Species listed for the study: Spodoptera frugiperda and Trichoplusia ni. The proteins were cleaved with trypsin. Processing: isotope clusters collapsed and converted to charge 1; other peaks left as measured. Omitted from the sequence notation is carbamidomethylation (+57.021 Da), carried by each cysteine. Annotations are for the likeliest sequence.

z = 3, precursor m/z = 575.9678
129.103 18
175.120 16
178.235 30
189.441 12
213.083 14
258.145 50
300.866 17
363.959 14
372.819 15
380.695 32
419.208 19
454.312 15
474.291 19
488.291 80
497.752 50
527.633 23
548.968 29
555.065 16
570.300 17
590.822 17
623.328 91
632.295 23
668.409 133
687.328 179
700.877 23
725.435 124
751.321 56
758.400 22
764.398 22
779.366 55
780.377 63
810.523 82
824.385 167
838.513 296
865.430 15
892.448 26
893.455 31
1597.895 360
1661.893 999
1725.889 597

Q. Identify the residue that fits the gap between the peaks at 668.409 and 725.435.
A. Spacing 57.026 -> glycine (G), residue mass 57.021.

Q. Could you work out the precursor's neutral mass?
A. 1724.882 Da, from (m/z − 1.00728) × 3.

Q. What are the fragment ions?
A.
- 175.120: y1
- 419.208: y3
- 751.321: y6
- 454.312: b4
- 668.409: b6
- 725.435: b7
- 838.513: b8
- 488.291: b9²⁺
- 687.328: y6-CH4SO
- 824.385: y7-CH4SO
- 810.523: a8
- 570.300: prec-NH3³⁺
- 1725.889: prec

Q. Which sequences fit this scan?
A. RLAIVDGLHGM(+15.99)QPM(+15.99)R
Confidence in the match: confident, 99%

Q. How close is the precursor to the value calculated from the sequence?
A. Theoretical m/z 575.9678; mass error +0.1 ppm.